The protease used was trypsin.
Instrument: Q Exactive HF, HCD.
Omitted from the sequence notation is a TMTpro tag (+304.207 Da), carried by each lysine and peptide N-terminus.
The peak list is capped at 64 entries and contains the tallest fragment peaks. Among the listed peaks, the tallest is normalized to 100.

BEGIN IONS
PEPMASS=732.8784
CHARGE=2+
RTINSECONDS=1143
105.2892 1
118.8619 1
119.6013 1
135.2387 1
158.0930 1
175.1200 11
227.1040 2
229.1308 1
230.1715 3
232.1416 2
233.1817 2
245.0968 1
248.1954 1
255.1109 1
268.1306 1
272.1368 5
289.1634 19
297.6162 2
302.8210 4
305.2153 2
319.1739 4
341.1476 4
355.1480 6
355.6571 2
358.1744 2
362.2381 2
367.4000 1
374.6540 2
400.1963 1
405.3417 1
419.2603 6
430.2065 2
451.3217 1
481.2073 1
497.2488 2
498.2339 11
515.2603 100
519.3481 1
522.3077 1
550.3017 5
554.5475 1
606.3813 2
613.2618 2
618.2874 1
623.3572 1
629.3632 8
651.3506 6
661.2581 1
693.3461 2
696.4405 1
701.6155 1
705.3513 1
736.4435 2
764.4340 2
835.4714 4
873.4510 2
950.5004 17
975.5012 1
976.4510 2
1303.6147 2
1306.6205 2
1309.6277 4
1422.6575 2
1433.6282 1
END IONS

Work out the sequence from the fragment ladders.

The precursor appears at m/z 732.8784 with charge 2+; its neutral mass is 1463.742 Da.

y ladder as read from the C-terminus, with water plus a proton (19.018) as the base:
y1 175.1200: +156.1022 = R
y2 289.1634: +114.0434 = N
y4 515.2603: +226.0969 = a mass that would fit E + P
From the last y ion up to MH+: 949.49 = an open gap

We read the b series from the N-terminus, starting from a proton (1.007):
b1 419.2603: +418.2530 = N with the terminal +304.21
b2 550.3017: +131.0414 = M
b3 651.3506: +101.0489 = T
b4 764.4340: +113.0834 = L/I
b5 835.4714: +71.0374 = A
b6 950.5004: +115.0290 = D

These singly charged ions give only part of the sequence: NMTLAD(226.0969 Da)NR. I and L are not distinguished.

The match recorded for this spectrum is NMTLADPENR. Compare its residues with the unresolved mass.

226.0969: PE, 226.095 by calculation
The whole peptide comes to 1463.736 Da, against 1463.742 measured.

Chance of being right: 0.99
Assigned peaks: y1 +R 175.1200; y2 +N 289.1634; y4 +PE 515.2603; b1 +N 419.2603; b2 +M 550.3017; b3 +T 651.3506; b4 +L 764.4340; b5 +A 835.4714; b6 +D 950.5004; y1-NH3 158.0930; y2-NH3 272.1368; y3-H2O 400.1963; y4-H2O 497.2488; y4-NH3 498.2339; y5-NH3 613.2618; a2 522.3077; a3 623.3572; a4 736.4435; int. PE 227.1040; int. PEN 341.1476; tag ion 305.2153